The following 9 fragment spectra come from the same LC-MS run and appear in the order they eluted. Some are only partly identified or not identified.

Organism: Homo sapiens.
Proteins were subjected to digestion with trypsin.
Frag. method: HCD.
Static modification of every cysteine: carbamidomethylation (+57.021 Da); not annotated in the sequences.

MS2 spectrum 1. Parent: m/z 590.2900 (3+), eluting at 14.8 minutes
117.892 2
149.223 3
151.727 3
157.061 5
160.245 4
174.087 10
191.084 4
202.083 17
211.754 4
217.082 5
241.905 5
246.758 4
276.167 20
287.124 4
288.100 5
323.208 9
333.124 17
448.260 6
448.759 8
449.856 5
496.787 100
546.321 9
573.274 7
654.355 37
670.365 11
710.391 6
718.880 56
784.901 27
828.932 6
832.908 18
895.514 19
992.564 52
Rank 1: NSMESEVPPKHKETR
ID confidence: 99%
Not ruled out: none in contention
Intensity explained: 75%
Observed mass: 1767.848 Da
Peak assignments:
mz,ion
174.087,a2
202.083,b2
217.082,internal ES
276.167,y2
323.208,internal PPK
333.124,b3
448.260,y7²⁺
496.787,y8²⁺
546.321,y9²⁺
654.355,y11²⁺
670.365,y5
718.880,y12²⁺
895.514,y7
992.564,y8

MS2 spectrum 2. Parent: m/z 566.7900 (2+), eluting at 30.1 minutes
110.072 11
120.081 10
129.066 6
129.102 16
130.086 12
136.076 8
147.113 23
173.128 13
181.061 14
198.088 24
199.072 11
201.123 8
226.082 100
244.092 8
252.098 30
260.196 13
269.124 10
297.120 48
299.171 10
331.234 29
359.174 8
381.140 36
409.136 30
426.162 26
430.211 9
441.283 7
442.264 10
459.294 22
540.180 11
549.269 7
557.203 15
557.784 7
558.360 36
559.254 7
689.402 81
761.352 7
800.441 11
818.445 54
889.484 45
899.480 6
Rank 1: [Acetyl]-SNAEMVQALK
ID confidence: 99%
Not ruled out: none in contention
Intensity explained: 70%
Observed mass: 1131.565 Da
Peak assignments:
mz,ion
129.102,y1-H2O
130.086,y1-NH3
147.113,y1
226.082,b2-H2O
244.092,b2
260.196,y2
297.120,b3-H2O
299.171,internal VQA
331.234,y3
359.174,internal MVQ
426.162,b4-H2O
430.211,internal MVQA
441.283,y4-H2O
442.264,y4-NH3
459.294,y4
557.203,b5-H2O
557.784,p-H2O²⁺
558.360,y5
689.402,y6
800.441,y7-H2O
818.445,y7
889.484,y8

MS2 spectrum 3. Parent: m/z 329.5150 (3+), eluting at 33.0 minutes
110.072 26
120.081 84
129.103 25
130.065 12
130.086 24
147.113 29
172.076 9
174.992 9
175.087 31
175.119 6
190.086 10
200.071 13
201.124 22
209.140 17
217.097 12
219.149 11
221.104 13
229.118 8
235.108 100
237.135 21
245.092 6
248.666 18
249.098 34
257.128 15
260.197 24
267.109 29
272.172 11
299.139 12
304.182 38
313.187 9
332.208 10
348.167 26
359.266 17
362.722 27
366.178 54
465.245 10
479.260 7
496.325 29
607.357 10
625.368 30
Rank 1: DFVQ[Deamidated]HVLK
ID confidence: 99%
Not ruled out: none in contention
Intensity explained: 69%
Observed mass: 985.523 Da
Peak assignments:
mz,ion
110.072,imm(H)
120.081,imm(F)
129.103,y1-H2O
130.086,y1-NH3
147.113,y1
201.124,internal VQ[Deamidated]-CO
209.140,internal HV-CO
229.118,internal VQ[Deamidated]
235.108,a2
237.135,internal HV
245.092,b2-H2O
248.666,y4²⁺
260.197,y2
267.109,internal Q[Deamidated]H
313.187,y5²⁺
359.266,y3
362.722,y6²⁺
366.178,internal VQ[Deamidated]H
465.245,internal VQ[Deamidated]HV
479.260,internal Q[Deamidated]HVL
496.325,y4
625.368,y5

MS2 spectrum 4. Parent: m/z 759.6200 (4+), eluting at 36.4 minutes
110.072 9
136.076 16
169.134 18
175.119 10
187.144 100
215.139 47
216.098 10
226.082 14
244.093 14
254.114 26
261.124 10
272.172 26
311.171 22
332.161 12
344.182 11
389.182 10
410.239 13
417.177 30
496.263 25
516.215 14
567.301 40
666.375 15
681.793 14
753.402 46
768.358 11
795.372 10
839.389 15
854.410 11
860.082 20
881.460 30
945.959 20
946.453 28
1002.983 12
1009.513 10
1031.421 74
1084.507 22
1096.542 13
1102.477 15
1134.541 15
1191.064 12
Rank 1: TLENPVNVYNPSHSDSLASQQSVASHPR at M+1
ID confidence: 55%
Not ruled out: TLEN[Deamidated]PVNVYNPSHSDSLASQQSVASHPR [30%]; another sequence or form [15%]
Observed mass: 3034.451 Da (M+1 peak)
Peak assignments for the leading candidate:
mz,ion
110.072,imm(H)
136.076,imm(Y)
175.119,y1
187.144,a2
215.139,b2
216.098,internal SQ
226.082,internal EN-H2O
244.093,internal EN
272.172,y2
311.171,internal NPV
344.182,b3
410.239,internal PVNV
496.263,y4
567.301,y5
666.375,y6
753.402,y7
768.358,b14-NH3²⁺
881.460,y8
945.959,y18²⁺
946.453,y18²⁺ 13C
1002.983,y19²⁺
1009.513,y9
1084.507,y20²⁺
1096.542,y10
1191.064,y22²⁺

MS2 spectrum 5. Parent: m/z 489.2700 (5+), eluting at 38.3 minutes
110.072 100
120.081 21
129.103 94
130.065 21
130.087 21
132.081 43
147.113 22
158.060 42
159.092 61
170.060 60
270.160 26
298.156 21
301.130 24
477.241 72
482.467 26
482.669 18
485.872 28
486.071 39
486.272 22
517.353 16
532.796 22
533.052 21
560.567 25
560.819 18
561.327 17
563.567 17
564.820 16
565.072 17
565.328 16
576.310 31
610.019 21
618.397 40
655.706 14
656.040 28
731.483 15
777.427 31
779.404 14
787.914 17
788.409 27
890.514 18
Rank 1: WKYHFEVVRDTLHLTNKKK
ID confidence: 90%
Not ruled out: none in contention
Intensity explained: 52%
Observed mass: 2441.314 Da
Peak assignments:
mz,ion
110.072,imm(H)
120.081,imm(F)
129.103,y1-H2O
130.087,y1-NH3
147.113,y1
159.092,imm(W)
298.156,b2-NH3
485.872,p-NH3⁵⁺
486.071,p-NH3⁵⁺ 13C
486.272,internal RDTL
517.353,y4
610.019,y15³⁺
618.397,y5
655.706,y16³⁺
656.040,y16³⁺ 13C
731.483,y6
779.404,b12-NH3²⁺
787.914,b12²⁺
788.409,b12²⁺ 13C

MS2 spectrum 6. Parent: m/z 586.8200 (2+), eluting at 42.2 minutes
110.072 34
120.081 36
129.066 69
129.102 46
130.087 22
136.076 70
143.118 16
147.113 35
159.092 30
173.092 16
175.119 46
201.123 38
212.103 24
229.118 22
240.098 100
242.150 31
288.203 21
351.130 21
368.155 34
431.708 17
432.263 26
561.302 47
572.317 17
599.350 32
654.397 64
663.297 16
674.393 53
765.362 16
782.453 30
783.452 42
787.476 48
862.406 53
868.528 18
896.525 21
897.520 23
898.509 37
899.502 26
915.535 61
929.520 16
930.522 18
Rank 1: [Acetyl]-SQQLIEWVK
ID confidence: 99%
Not ruled out: none in contention
Intensity explained: 40%
Observed mass: 1171.625 Da
Peak assignments:
mz,ion
129.102,y1-H2O
130.087,y1-NH3
147.113,y1
159.092,imm(W)
240.098,b2-H2O
368.155,b3-H2O
432.263,y3
561.302,y4
674.393,y5
787.476,y6
897.520,y7-H2O
898.509,y7-NH3
915.535,y7

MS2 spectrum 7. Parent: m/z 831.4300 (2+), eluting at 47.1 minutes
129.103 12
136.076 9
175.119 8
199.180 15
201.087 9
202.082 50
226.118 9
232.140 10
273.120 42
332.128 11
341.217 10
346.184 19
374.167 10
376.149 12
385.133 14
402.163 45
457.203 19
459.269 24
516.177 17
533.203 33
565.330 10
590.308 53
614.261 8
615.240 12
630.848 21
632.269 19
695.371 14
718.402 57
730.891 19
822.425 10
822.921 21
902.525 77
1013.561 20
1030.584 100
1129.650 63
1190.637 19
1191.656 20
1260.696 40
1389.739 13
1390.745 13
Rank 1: SNAEMVQALKMLNGR
ID confidence: 99%
Not ruled out: none in contention
Intensity explained: 87%
Observed mass: 1660.845 Da
Peak assignments:
mz,ion
175.119,y1
201.087,internal AE
202.082,b2
232.140,y2
273.120,b3
332.128,internal AEM
346.184,y3
374.167,a4
385.133,b4-NH3
402.163,b4
459.269,y4
516.177,b5-NH3
533.203,b5
565.330,y10²⁺
590.308,y5
614.261,b6-H2O
615.240,b6-NH3
630.848,y11²⁺
632.269,b6
695.371,y12²⁺
718.402,y6
730.891,y13²⁺
822.425,p-H2O²⁺
822.921,p-NH3²⁺
902.525,y8
1013.561,y9-NH3
1030.584,y9
1129.650,y10
1260.696,y11
1389.739,y12
1390.745,y12 13C

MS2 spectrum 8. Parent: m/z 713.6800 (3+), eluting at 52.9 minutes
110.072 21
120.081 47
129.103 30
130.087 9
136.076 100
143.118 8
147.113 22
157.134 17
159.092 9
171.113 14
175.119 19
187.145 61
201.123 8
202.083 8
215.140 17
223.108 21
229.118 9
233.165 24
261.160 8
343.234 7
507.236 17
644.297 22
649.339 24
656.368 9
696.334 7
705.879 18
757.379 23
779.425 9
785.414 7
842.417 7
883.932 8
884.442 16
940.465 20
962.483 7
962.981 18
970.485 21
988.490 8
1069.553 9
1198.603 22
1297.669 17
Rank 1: YSSN[Deamidated]EFIVEVNVLHSMNR
ID confidence: 90%
Not ruled out: YSSNEFIVEVNVLHSMNR at M+1 [5%]
Intensity explained: 60%
Observed mass: 2138.018 Da
Peak assignments for the leading candidate:
mz,ion
110.072,imm(H)
120.081,imm(F)
136.076,imm(Y)
175.119,y1
201.123,internal VE-CO
223.108,a2
229.118,internal VE
233.165,internal FI-CO
261.160,internal FI
507.236,y4
644.297,y5
649.339,y11²⁺
705.879,y12²⁺
757.379,y6
779.425,y13²⁺
970.485,y8
988.490,y17²⁺
1069.553,y9
1198.603,y10
1297.669,y11

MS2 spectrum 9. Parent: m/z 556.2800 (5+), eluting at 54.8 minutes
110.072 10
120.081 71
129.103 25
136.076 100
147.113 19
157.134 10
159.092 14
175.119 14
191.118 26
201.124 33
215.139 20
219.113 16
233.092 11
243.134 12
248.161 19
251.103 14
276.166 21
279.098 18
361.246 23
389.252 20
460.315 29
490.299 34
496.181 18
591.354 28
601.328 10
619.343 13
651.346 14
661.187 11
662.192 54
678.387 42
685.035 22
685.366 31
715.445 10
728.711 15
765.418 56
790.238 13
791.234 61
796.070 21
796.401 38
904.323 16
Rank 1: YDISDMTSIARLVKWQGHEGDIDK
ID confidence: 90%
Not ruled out: none in contention
Intensity explained: 33%
Observed mass: 2776.364 Da
Peak assignments:
mz,ion
110.072,imm(H)
129.103,y1-H2O
136.076,imm(Y)
147.113,y1
159.092,imm(W)
251.103,a2
279.098,b2
651.346,y17³⁺
685.035,y18³⁺
685.366,y18³⁺ 13C
728.711,y19³⁺
796.070,y21³⁺
796.401,y21³⁺ 13C